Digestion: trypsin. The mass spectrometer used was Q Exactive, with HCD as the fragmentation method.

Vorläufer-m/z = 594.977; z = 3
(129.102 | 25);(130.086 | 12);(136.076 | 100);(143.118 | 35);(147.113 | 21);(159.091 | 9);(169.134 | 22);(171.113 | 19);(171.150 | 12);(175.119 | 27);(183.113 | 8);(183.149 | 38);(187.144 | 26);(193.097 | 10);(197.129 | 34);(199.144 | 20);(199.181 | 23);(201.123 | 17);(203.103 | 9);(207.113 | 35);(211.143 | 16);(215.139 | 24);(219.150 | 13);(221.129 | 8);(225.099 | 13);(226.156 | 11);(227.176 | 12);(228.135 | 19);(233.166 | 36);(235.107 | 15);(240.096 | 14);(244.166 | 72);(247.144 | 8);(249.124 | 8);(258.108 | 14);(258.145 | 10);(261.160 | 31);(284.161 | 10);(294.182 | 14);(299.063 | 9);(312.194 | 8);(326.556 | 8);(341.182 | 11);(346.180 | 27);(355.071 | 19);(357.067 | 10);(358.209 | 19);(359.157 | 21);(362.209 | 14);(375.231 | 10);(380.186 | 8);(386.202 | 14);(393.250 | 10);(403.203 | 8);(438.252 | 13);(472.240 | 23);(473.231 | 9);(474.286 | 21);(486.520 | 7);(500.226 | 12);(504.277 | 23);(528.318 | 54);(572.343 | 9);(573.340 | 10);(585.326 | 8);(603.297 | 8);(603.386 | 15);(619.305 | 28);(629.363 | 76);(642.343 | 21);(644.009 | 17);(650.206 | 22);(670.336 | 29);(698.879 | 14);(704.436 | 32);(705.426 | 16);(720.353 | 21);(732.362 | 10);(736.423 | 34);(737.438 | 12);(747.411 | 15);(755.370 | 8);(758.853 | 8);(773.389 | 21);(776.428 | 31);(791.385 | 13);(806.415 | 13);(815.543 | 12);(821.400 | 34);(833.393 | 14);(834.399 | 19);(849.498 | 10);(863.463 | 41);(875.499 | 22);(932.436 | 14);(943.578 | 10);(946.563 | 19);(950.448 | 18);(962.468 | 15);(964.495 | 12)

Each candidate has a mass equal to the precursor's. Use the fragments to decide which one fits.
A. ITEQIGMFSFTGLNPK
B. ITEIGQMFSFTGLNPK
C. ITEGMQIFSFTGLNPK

Pick A, ITEQIGMFSFTGLNPK.

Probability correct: 99%
Assignments: y1-18 129.102 | y1-17 130.086 | y1 147.113 | a2 187.144 | b2-18 197.129 | b2 215.139 | y2-18 226.156 | y2 244.166 | y3-17 341.182 | y3 358.209 | int. TEQ 359.157 | int. TGLN 386.202 | b4 472.240 | y5 528.318 | b5 585.326 | y6 629.363 | b6 642.343 | b7-18 755.370 | b7 773.389 | y7 776.428 | y8 863.463